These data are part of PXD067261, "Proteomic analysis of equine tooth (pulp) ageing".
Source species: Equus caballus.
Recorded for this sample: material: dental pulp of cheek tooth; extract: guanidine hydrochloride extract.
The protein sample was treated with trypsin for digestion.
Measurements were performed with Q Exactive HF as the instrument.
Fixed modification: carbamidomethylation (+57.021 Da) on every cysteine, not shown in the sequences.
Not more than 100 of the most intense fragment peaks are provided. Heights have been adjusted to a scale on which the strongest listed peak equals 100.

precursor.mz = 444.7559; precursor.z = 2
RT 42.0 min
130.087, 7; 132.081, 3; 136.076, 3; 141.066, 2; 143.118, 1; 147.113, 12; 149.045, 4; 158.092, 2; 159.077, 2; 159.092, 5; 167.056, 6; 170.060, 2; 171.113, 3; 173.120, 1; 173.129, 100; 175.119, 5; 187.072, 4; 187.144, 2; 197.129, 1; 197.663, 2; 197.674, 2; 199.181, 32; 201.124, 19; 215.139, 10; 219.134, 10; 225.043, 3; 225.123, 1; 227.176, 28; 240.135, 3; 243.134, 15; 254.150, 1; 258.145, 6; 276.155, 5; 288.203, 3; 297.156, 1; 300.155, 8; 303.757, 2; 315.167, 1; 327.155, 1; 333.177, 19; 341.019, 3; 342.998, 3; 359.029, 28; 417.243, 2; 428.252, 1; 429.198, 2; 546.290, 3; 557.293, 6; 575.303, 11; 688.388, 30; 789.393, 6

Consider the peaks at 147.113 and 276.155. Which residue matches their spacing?
The distance between the peaks is 129.042, which fits the residue mass of glutamate (E), 129.043.

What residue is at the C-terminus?
The residue is lysine (K).

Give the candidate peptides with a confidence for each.
SLLELGEK
Confidence: 98%
Other candidates: n/a

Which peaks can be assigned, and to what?
147.113,y1 +K
276.155,y2 +E
333.177,y3 +G
575.303,y5 +EL
688.388,y6 +L
201.124,b2 +SL
130.087,y1-NH3
258.145,y2-H2O
315.167,y3-H2O
428.252,y4-H2O
557.293,y5-H2O
173.129,a2
143.118,int(LG-CO)
159.077,int(GE-CO)
171.113,int(LG)
187.072,int(GE)
199.181,int(LL-CO)
215.139,int(LE-CO)
225.123,int(LE-H2O)
227.176,int(LL)
243.134,int(LE)
300.155,int(ELG)
429.198,int(ELGE)

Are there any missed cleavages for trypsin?
No.